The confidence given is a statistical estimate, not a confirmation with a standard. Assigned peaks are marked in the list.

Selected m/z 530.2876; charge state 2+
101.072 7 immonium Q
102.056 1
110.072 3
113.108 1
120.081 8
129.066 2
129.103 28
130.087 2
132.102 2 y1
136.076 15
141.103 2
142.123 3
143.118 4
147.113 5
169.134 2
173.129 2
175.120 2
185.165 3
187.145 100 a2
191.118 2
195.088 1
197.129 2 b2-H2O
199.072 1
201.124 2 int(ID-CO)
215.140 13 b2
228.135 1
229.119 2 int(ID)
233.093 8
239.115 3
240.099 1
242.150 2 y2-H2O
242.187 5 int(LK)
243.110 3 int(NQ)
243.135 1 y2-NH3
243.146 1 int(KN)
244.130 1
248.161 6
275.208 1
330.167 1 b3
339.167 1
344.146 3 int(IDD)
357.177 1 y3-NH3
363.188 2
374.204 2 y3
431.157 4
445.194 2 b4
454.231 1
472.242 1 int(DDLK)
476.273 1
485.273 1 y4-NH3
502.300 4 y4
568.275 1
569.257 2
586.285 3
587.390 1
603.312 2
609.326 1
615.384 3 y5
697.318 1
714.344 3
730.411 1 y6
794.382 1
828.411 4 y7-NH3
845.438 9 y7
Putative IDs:
- TIDDLKNQI: 99%
Chemical formula: C45H78N12O17 | Monoisotopic mass: 1058.5608 Da | Mass error: -0.1 ppm | Share of listed intensity explained: 57% | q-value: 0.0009 | Protein match: Keratin, type I cytoskeletal 10 (KRT10, P13645) | Residues: 202-210 | Residues the ladder does not order: T1-I2, N7-Q8

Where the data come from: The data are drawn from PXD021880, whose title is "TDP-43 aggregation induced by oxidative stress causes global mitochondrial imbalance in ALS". Derived from Mus musculus. Digestion: trypsin. Analysis was carried out on Q Exactive HF. The software merged each recognised isotope cluster into one peak at charge 1.